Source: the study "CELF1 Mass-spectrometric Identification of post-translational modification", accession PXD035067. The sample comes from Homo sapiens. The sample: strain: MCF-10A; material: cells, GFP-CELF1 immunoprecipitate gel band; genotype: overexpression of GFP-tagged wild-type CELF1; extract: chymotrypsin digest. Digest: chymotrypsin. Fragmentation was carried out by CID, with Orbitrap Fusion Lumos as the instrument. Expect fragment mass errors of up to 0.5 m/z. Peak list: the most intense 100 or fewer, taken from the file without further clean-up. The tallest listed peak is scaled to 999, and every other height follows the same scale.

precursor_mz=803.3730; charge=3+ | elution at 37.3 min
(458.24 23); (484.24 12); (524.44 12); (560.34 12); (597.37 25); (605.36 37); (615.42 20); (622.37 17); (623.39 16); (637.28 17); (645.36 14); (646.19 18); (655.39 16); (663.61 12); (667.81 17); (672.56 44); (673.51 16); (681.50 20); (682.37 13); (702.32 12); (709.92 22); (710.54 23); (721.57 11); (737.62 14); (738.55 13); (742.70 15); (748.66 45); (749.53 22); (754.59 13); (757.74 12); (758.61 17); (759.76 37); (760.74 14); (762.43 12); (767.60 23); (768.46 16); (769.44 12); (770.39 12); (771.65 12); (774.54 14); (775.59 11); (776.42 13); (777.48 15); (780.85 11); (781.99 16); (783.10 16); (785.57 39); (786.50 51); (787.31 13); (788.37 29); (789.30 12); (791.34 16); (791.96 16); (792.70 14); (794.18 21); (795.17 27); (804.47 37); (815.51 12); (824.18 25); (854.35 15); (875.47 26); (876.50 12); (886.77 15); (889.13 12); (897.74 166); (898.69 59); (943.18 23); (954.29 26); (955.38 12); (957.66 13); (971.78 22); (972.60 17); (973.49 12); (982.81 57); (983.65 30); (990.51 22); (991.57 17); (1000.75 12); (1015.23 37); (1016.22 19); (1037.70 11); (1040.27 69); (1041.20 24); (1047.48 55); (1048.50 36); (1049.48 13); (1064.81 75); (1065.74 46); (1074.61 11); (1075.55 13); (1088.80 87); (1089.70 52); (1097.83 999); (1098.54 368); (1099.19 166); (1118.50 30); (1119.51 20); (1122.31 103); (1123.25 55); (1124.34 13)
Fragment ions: 875.47 [y8], 1047.48 [y10], 897.74 [y17(2+)], 1097.83 [y21(2+)], 615.42 [b6], 767.60 [b15(2+)], 943.18 [b18(2+)], 1122.31 [b22(2+)], 1088.80 [y21-18(2+)], 597.37 [b6-18], 876.50 [y8 iso1], 1048.50 [y10 iso1]
Interpretation: TIDDGIFEVKATAGDTHLGGEDF
Chance of being right: 99%
Other contenders: none
Mods: none
Elemental formula: C105H158N26O39
Calculated monoisotopic mass: 2407.1179 Da
Precursor mass error: -8.6 ppm
Explained intensity: 39%
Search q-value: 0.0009